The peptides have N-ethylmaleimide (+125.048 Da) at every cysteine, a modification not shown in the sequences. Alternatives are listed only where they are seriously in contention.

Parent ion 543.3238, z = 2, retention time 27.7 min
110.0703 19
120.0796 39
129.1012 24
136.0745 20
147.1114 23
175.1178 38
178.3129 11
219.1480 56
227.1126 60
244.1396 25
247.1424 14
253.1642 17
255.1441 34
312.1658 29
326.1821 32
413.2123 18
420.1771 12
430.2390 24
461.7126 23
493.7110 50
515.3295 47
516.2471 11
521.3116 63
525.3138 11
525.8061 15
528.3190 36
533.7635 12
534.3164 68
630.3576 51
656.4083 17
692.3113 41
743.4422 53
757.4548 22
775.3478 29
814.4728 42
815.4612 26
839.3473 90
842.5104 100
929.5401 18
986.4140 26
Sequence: SRVITVTGPR [99%]
PTMs: none
Molecular formula: C46H84N16O14
Bond coverage: 7 of 9
Residues whose order the peaks leave open: S1-R2, T5-V6
Interpreted peaks:
* 175.1178 = y(1)
* 430.2390 = y(4)
* 630.3576 = y(6)
* 743.4422 = y(7)
* 842.5104 = y(8)
* 244.1396 = b(2)
* 656.4083 = b(6)
* 757.4548 = b(7)
* 814.4728 = b(8)
* 255.1441 = y(2)-NH3
* 312.1658 = y(3)-NH3
* 413.2123 = y(4)-NH3
* 227.1126 = b(2)-NH3
* 326.1821 = b(3)-NH3
* 534.3164 = precursor-H2O 2+

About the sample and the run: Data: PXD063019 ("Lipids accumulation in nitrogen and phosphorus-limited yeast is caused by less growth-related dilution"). The study covers Yarrowia lipolytica and Rhodotorula toruloides. Recorded for this sample: strain: IFO0880; material: cells; method: label-free data-dependent acquisition, Orbitrap Fusion Lumos. The enzyme used for digestion was trypsin. Fragmentation by HCD.